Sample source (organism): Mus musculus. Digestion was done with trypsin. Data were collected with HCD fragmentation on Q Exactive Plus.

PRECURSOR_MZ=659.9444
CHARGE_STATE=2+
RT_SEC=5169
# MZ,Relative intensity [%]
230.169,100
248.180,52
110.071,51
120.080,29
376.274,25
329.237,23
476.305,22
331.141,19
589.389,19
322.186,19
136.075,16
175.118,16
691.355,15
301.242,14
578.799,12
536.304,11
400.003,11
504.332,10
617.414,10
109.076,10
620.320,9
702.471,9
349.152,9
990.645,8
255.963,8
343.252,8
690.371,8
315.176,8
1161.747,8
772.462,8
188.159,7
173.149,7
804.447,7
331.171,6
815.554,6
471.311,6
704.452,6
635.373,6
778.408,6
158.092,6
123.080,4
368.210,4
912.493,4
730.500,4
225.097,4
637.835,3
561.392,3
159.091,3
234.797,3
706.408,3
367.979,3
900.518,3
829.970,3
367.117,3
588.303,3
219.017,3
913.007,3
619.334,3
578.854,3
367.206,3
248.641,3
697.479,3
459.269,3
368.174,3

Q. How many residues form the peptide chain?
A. Peptide length = 7 residues.

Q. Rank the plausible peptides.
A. [+229.1629]-VFLLLQK[+229.1629] - 98%

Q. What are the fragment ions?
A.
m/z 376.274: y1
m/z 504.332: y2
m/z 617.414: y3
m/z 730.500: y4
m/z 990.645: y6
m/z 329.237: b1
m/z 476.305: b2
m/z 589.389: b3
m/z 702.471: b4
m/z 815.554: b5
m/z 301.242: a1
m/z 561.392: a3
m/z 120.080: immonium F
m/z 230.169: cleaved tag

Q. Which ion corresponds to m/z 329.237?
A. m/z 329.237, ion b1, the first residue (V), charge 1+.